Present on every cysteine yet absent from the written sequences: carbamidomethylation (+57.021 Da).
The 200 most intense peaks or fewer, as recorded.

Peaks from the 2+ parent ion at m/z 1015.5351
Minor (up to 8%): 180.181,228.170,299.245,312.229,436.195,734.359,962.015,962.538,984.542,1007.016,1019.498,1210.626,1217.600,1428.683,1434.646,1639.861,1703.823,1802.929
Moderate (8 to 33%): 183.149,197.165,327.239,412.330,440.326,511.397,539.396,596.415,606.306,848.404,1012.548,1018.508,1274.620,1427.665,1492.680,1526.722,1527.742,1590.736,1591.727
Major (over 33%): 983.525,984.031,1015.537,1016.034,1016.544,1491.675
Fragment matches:
- y3 +NM(ox)R, 436.195
- y5 +GL, 606.306
- y6 +Q, 734.359
- y7 +N, 848.404
- y9 +GL, 1018.508
- y11 +AQ, 1217.600
- y12 +G, 1274.620
- y13 +C, 1434.646
- y14 +G, 1491.675
- y15 +V, 1590.736
- y16 +I, 1703.823
- y17 +V, 1802.929
- b2 +KV, 228.170
- b3 +V, 327.239
- b4 +I, 440.326
- b5 +V, 539.396
- b6 +G, 596.415
- b10, 1012.548
- y12-CH4SO, 1210.626
- a3, 299.245
- a4, 412.330
- a5, 511.397
- parent-NH3^2, 1007.016
- parent^2, 1015.537
- internal VVI, 312.229
- parent^2+i, 1016.034
- parent^2+2i, 1016.544
- y14+i, 1492.680
- y15+i, 1591.727
First choice: KVVIVGCGAQGLNQGLNM(ox)R
Confidence: 0.99
Other candidates: none close
Elemental formula: C84H148N28O26S2
Error: -0.2 ppm
Intensity explained: 74%
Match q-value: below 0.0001
Protein match: Ketol-acid reductoisomerase (NADP(+)) (ilvC, P58256)

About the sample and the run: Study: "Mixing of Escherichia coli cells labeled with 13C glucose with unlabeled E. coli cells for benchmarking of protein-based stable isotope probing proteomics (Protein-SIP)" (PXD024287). The specimen is from Escherichia coli. The proteins had been digested by trypsin. Peptides were fragmented with HCD and the spectra were recorded on Q Exactive Plus.